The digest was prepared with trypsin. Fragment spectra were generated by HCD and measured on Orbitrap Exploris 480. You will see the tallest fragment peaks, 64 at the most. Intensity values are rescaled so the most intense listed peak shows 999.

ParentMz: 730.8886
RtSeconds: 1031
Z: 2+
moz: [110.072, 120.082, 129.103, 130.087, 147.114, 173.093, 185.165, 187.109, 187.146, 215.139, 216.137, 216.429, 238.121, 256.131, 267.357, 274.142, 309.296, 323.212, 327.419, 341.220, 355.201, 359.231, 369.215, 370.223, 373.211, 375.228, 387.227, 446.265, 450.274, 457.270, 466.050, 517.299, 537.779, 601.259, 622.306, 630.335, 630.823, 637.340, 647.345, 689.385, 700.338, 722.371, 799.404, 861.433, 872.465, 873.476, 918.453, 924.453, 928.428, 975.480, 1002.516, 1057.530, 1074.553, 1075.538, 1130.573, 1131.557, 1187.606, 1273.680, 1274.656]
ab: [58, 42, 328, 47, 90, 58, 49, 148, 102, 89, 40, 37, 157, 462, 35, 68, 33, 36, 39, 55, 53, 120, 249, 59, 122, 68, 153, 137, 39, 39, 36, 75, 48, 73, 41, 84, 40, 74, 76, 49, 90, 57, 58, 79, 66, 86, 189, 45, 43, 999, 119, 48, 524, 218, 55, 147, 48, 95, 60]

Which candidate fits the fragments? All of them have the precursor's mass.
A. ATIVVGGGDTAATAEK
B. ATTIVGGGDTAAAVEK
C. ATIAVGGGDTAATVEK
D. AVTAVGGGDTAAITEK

Option B, ATTIVGGGDTAAAVEK. A count of matched b and y ions gives 2 for A, 13 for B, 3 for C and 1 for D.

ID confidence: 99%
Marked peaks:
ion	m/z
y1	147.114
y3	375.228
y4	446.265
y5	517.299
y7	689.385
y9	861.433
y10	918.453
y11	975.480
y12	1074.553
y12^2	537.779
b2	173.093
b3	274.142
b4	387.227
y1-H2O	129.103
y1-NH3	130.087
y12-NH3	1057.530
b3-H2O	256.131
b4-H2O	369.215
a4	359.231
precursor-NH3^2	722.371
int TI-CO	187.146
int TI	215.139